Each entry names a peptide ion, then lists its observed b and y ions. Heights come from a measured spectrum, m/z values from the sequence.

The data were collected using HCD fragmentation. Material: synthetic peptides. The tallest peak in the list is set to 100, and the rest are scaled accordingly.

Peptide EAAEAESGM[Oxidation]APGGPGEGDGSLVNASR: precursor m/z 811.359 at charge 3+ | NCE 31
175.119 | 15 = y1; 201.087 | 33 = b2; 262.151 | 6 = y2; 272.124 | 23 = b3; 333.188 | 6 = y3;
401.167 | 5 = b4; 447.231 | 40 = y4; 472.204 | 7 = b5; 546.299 | 31 = y5; 629.805 | 63 = y13++;
658.315 | 6 = y14++; 659.383 | 21 = y6; 735.353 | 83 = y16++; 745.300 | 7 = b8; 746.416 | 14 = y7;
770.871 | 13 = y17++; 803.437 | 68 = y8; 892.335 | 15 = b9; 918.464 | 23 = y9; 963.372 | 20 = b10;
975.485 | 100 = y10; 1104.528 | 16 = y11; 1161.549 | 22 = y12; 1258.602 | 18 = y13; 1315.624 | 5 = y14;
1372.645 | 14 = y15; 1469.698 | 17 = y16

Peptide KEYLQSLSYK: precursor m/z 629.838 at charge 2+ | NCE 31
147.113 | 100 = y1; 258.145 | 31 = b2; 310.176 | 54 = y2; 397.208 | 48 = y3; 421.208 | 20 = b3;
475.253 | 8 = b8++; 510.292 | 17 = y4; 534.292 | 14 = b4; 597.324 | 50 = y5; 725.383 | 44 = y6;
749.383 | 20 = b6; 838.467 | 45 = y7; 949.499 | 13 = b8; 1001.530 | 92 = y8; 1112.562 | 18 = b9;
1130.573 | 70 = y9

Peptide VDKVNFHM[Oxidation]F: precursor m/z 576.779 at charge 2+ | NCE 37
166.086 | 40 = y1; 215.103 | 30 = b2; 313.122 | 80 = y2; 343.198 | 41 = b3; 420.722 | 17 = b7++;
442.266 | 46 = b4; 450.181 | 100 = y3; 469.731 | 23 = y7++; 527.245 | 17 = y8++; 597.249 | 30 = y4;
703.377 | 21 = b6; 711.292 | 63 = y5; 810.360 | 70 = y6; 840.436 | 28 = b7; 938.455 | 21 = y7;
1053.482 | 23 = y8

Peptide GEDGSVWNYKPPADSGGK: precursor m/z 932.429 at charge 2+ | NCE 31
147.113 | 2 = y1; 187.071 | 3 = b2; 204.134 | 3 = y2; 261.156 | 3 = y3; 302.098 | 3 = b3;
348.188 | 12 = y4; 359.120 | 2 = b4; 446.152 | 4 = b5; 463.215 | 5 = y5; 534.252 | 2 = y6;
545.220 | 3 = b6; 567.283 | 1 = y11++; 631.305 | 11 = y7; 660.323 | 5 = y12++; 709.857 | 2 = y13++;
728.357 | 100 = y8; 731.299 | 3 = b7; 753.373 | 1 = y14++; 781.884 | 4 = y15++; 839.397 | 3 = y16++;
845.342 | 2 = b8; 856.452 | 13 = y9; 1008.406 | 3 = b9; 1019.516 | 9 = y10; 1133.559 | 10 = y11;
1136.501 | 1 = b10; 1233.553 | 1 = b11; 1319.638 | 10 = y12; 1418.706 | 1 = y13; 1516.670 | 1 = b14

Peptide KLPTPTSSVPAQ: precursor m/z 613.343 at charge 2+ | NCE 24
147.076 | 29 = y1; 218.114 | 5 = y2; 242.186 | 4 = b2; 315.166 | 100 = y3; 339.239 | 1 = b3;
414.235 | 2 = y4; 440.287 | 7 = b4; 456.263 | 1 = b9++; 504.790 | 5 = b10++; 540.308 | 2 = b11++;
588.299 | 1 = y6; 638.387 | 1 = b6; 725.419 | 1 = b7; 786.399 | 7 = y8; 812.451 | 3 = b8;
911.520 | 76 = b9; 984.500 | 5 = y10; 1079.609 | 16 = b11

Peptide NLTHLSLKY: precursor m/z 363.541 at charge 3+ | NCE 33
182.081 | 100 = y1; 212.134 | 2 = y3++; 228.134 | 3 = b2; 310.176 | 94 = y2; 380.721 | 54 = y6++;
423.260 | 25 = y3; 431.245 | 84 = y7++; 510.292 | 41 = y4; 623.376 | 50 = y5; 760.435 | 4 = y6

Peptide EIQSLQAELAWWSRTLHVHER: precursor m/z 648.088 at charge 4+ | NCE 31
175.119 | 27 = y1; 243.134 | 19 = b2; 339.178 | 8 = y5++; 371.193 | 7 = b3; 441.220 | 19 = y3;
446.243 | 9 = y7++; 458.225 | 4 = b4; 502.929 | 11 = y11+++; 524.294 | 7 = y8++; 526.608 | 5 = y12+++;
540.289 | 16 = y4; 564.302 | 13 = y13+++; 567.810 | 23 = y9++; 607.317 | 14 = y14+++; 630.996 | 28 = y15+++;
660.850 | 46 = y10++; 673.682 | 15 = y16+++; 699.367 | 4 = b6; 711.376 | 14 = y17+++; 740.387 | 23 = y18+++;
753.889 | 72 = y11++; 770.404 | 5 = b7; 789.408 | 84 = y12++; 845.950 | 57 = y13++; 891.480 | 33 = y7;
900.457 | 4 = b15++; 910.471 | 62 = y14++; 945.990 | 100 = y15++; 1010.019 | 45 = y16++; 1066.561 | 9 = y17++;
1110.077 | 5 = y18++

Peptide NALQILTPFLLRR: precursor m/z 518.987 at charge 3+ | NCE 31
175.119 | 6 = y1; 186.087 | 24 = b2; 299.171 | 22 = b3; 401.258 | 10 = y6++; 427.230 | 3 = b4;
451.782 | 10 = y7++; 508.324 | 34 = y8++; 540.314 | 1 = b5; 564.866 | 65 = y9++; 628.896 | 100 = y10++;
685.438 | 82 = y11++; 690.922 | 1 = b12++; 704.457 | 1 = y5; 720.956 | 8 = y12++; 801.509 | 6 = y6;
902.557 | 2 = y7; 1015.641 | 2 = y8; 1128.725 | 1 = y9

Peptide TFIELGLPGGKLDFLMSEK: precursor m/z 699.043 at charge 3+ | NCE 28
147.113 | 5 = y1; 249.123 | 53 = b2; 362.207 | 8 = b3; 363.187 | 3 = y3; 491.250 | 9 = b4;
494.228 | 3 = y4; 604.334 | 3 = b5; 661.345 | 73 = y12++; 661.356 | 73 = b6; 717.887 | 10 = y13++;
746.397 | 47 = y14++; 754.380 | 4 = y6; 802.939 | 45 = y15++; 867.461 | 61 = y16++; 869.407 | 3 = y7;
924.003 | 100 = y17++; 982.491 | 6 = y8; 997.537 | 4 = y18++; 1321.682 | 38 = y12

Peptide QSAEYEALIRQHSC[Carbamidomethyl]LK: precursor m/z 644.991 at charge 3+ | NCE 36
147.113 | 100 = y1; 216.098 | 31 = b2; 260.197 | 43 = y2; 420.228 | 15 = y3; 507.260 | 36 = y4;
521.285 | 13 = y8++; 577.827 | 27 = y9++; 613.345 | 43 = y10++; 677.867 | 44 = y11++; 759.398 | 94 = y12++;
772.377 | 12 = y6; 823.920 | 35 = y13++; 902.954 | 12 = y15++; 928.478 | 29 = y7; 1041.562 | 13 = y8;
1154.646 | 11 = y9

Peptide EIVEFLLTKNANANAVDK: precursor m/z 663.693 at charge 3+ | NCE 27
147.113 | 5 = y1; 243.134 | 31 = b2; 262.140 | 11 = y2; 342.202 | 7 = b3; 361.208 | 5 = y3;
432.245 | 5 = y4; 471.245 | 4 = b4; 522.775 | 14 = y10++; 546.288 | 6 = y5; 573.299 | 41 = y11++;
594.337 | 3 = b10++; 617.325 | 8 = y6; 618.313 | 5 = b5; 629.841 | 60 = y12++; 686.383 | 61 = y13++;
686.877 | 36 = b12++; 731.368 | 18 = y7; 759.917 | 89 = y14++; 802.405 | 10 = y8; 824.439 | 83 = y15++;
873.973 | 100 = y16++; 916.448 | 21 = y9; 945.529 | 2 = b8; 1044.543 | 5 = y10; 1145.591 | 9 = y11;
1258.675 | 2 = y12; 1258.704 | 2 = b11